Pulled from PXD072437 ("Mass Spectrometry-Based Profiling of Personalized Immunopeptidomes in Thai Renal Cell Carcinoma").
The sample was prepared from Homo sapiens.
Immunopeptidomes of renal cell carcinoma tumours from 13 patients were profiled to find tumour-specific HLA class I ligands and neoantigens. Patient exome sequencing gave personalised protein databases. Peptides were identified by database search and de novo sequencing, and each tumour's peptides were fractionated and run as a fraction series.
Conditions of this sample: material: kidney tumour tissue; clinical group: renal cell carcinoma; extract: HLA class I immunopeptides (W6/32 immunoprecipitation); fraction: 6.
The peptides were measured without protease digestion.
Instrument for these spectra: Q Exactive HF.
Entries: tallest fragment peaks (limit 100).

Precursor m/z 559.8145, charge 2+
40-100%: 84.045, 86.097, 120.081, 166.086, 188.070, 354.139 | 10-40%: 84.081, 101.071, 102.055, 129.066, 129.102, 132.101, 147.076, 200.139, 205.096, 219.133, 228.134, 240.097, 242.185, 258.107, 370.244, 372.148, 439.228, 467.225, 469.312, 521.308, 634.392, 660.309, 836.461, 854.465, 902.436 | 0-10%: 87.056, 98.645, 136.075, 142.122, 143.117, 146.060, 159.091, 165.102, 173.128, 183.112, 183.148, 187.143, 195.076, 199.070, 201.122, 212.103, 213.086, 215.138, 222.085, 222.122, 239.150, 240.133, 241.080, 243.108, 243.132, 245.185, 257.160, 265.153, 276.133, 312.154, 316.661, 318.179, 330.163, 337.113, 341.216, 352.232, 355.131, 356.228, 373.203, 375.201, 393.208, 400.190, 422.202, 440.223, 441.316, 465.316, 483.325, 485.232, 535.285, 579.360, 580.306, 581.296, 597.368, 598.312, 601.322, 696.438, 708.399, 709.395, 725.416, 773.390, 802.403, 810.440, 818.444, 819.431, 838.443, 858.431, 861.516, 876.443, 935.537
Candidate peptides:
  EQNILKQVF	near certain
Elemental formula: C51H83N13O15; Precursor error: +1.2 ppm; Bonds covered: 7 of 8; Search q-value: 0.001; Source protein: Inositol 1,4,5-trisphosphate-gated calcium channel ITPR3 (ITPR3, Q14573); Residues: 511-519; Protein's organism: Homo sapiens; Neutral mass: 1117.614 Da
Peak labels: 86.097 [imm(L/I)]; 120.081 [imm(F)]; 166.086 [y1]; 84.045 [imm(E-H2O)]; 354.139 [b3-H2O]; 240.097 [b2-H2O]; 102.055 [a1]; 101.071 [imm(Q)]; 84.081 [imm(K-NH3)]; 228.134 [int. NI]; 467.225 [b4-H2O]; 836.461 [b7-H2O]; 521.308 [y4]; 200.139 [int. NI-CO]; 242.185 [int. LK]; 370.244 [int. LKQ]; 258.107 [b2]; 634.392 [y5]; 372.148 [b3]; 469.312 [int. NILK]; 854.465 [b7]; 265.153 [y2]; 241.080 [b2-NH3]; 341.216 [int. NIL]; 580.306 [b5-H2O]; 485.232 [b4]; 356.228 [int. KQV]; 709.395 [b6-NH3]; 257.160 [int. KQ]; 375.201 [y3-H2O]; 935.537 [b8-H2O]; 861.516 [y7]; 598.312 [b5]; 483.325 [int. ILKQ]; 708.399 [b6-H2O]; 243.108 [int. QN]; 87.056 [imm(N)]; 581.296 [b5-NH3]; 393.208 [y3]